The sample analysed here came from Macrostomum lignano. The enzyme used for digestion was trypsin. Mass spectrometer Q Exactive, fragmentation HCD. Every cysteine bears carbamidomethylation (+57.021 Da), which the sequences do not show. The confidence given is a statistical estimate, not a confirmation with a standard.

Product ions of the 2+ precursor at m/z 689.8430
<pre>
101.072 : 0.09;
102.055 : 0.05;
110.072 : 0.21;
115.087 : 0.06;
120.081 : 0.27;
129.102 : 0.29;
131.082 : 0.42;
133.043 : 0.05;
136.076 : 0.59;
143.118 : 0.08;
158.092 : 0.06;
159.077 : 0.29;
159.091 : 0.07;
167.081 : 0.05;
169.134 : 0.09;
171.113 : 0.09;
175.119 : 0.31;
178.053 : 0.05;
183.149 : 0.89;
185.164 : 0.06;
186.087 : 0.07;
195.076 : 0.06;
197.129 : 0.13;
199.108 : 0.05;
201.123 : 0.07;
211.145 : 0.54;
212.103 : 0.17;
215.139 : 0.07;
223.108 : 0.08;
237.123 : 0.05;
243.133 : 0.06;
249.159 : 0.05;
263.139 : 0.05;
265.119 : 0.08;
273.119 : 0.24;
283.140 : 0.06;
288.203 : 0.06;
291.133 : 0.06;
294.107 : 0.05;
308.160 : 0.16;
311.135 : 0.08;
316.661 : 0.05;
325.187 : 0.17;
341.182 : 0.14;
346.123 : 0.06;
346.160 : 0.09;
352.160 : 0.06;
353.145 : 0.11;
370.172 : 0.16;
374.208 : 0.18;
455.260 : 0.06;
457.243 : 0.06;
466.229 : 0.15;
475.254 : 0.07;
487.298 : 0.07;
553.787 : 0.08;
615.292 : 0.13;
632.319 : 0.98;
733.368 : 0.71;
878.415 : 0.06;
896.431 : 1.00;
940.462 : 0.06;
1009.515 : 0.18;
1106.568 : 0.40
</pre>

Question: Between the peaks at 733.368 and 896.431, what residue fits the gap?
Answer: The two peaks differ by 163.063; this matches tyrosine (Y), residue mass 163.063.

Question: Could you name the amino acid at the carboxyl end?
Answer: That is arginine (R).

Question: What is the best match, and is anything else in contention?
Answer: SANPLYTPSCLR
Confidence in the match: near certain, 99%
Could also be: none in contention

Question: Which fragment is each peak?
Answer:
a2+ 131.082
immonium C(cam) 133.043
immonium Y 136.076
y1-NH3+ 158.092
b2+ 159.077
int TP-CO 171.113
y1+ 175.119
int PL-CO 183.149
int AN 186.087
int TP 199.108
int PL 211.145
int NP 212.103
int YT-CO 237.123
int YT 265.119
b3+ 273.119
int ANP 283.140
y2+ 288.203
int NPL 325.187
b4-H2O+ 352.160
b4-NH3+ 353.145
b4+ 370.172
int PLY 374.208
b5-NH3+ 466.229
int PLYT 475.254
y9++ 553.787
y5-NH3+ 615.292
y5+ 632.319
y6+ 733.368
y7-H2O+ 878.415
y7+ 896.431
y8+ 1009.515
y9+ 1106.568